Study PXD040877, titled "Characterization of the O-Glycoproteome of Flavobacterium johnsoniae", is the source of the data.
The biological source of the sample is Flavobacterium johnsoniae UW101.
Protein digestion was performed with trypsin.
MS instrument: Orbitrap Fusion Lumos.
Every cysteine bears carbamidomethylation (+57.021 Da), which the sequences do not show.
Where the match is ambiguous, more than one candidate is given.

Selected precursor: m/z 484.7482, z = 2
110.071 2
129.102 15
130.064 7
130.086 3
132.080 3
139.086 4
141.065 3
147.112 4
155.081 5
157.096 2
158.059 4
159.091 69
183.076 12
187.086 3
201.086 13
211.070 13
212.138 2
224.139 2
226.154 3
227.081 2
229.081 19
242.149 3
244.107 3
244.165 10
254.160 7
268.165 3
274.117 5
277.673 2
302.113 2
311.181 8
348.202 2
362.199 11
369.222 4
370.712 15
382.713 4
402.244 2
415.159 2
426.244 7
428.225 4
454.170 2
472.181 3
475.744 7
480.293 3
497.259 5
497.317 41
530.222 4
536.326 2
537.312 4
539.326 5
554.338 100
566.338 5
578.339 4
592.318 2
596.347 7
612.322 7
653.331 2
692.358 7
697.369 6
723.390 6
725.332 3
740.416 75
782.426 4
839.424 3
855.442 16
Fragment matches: 147.112 = y1 +K, 244.165 = y2 +P, 497.317 = y4 +PR, 554.338 = y5 +G, 277.673 = y5++, 740.416 = y6 +W, 370.712 = y6++, 855.442 = y7 +D, 428.225 = y7++, 229.081 = b2 +[Acetyl]-AD, 415.159 = b3 +W, 472.181 = b4 +G, 725.332 = b6 +PR, 129.102 = y1-H2O, 130.086 = y1-NH3, 226.154 = y2-H2O, 480.293 = y4-NH3, 537.312 = y5-NH3, 723.390 = y6-NH3, 362.199 = y6-NH3++, 211.070 = b2-H2O, 454.170 = b4-H2O, 201.086 = a2, 475.744 = precursor-H2O++, 155.081 = int GP, 244.107 = int WG, 254.160 = int PR, 274.117 = int DW-CO, 302.113 = int DW, 311.181 = int GPR, 497.259 = int WGPR, 159.091 = imm. W
Possible peptides:
- [Acetyl]-ADWGPRPK (0.85)
Error: -5.9 ppm | Share of listed intensity explained: 78% | Bonds covered: 6 of 7 | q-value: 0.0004 | Protein: Thioredoxin family protein (Fjoh_0571, A5FMG8) | Residues: 146-153 | Taxon: Flavobacterium johnsoniae | Stretches of unproven order: P5-R6